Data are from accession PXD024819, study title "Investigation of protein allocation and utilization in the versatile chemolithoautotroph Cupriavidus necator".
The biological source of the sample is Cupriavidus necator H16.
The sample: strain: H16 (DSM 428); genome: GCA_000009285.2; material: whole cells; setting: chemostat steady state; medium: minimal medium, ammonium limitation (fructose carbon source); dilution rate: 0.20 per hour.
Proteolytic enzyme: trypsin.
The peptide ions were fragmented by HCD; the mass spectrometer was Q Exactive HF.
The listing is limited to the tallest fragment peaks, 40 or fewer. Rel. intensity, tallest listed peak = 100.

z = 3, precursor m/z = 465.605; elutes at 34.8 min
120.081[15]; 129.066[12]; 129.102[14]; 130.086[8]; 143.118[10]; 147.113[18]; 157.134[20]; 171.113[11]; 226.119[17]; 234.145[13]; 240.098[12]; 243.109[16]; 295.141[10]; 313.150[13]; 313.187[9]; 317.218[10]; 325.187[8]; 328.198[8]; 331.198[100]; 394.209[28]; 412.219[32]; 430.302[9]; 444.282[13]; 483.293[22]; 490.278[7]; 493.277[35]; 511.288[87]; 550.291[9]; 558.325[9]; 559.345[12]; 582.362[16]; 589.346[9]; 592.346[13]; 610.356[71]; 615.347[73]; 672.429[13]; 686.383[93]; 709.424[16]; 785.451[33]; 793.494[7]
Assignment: VPAGSVVVAGNLPSK (confidence 98%)
Chemical formula: C62H107N17O19
Monoisotopic mass: 1393.7929 Da
Intensity explained: 85%
Backbone bonds with an ion: 11 of 14
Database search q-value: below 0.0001
Protein match: 2,3,4,5-tetrahydropyridine-2,6-dicarboxylate N-succinyltransferase (dapD, Q0KA05)
Residues: 229-243
Species: Cupriavidus necator
Observed mass: 1393.793 Da
Order taken from the database: V1-G4
Peaks accounted for:
147.113 y1
234.145 y2
331.198 y3
444.282 y4
558.325 y5
615.347 y6
686.383 y7
785.451 y8
325.187 b4
412.219 b5
511.288 b6
610.356 b7
709.424 b8
129.102 y1-18
130.086 y1-17
313.187 y3-18
483.293 y10-18^2
394.209 b5-18
493.277 b6-18
592.346 b7-18
582.362 a7
129.066 int(AG)
143.118 int(VA-28)
171.113 int(VA)
226.119 int(PAG)
243.109 int(AGN)
313.150 int(PAGS)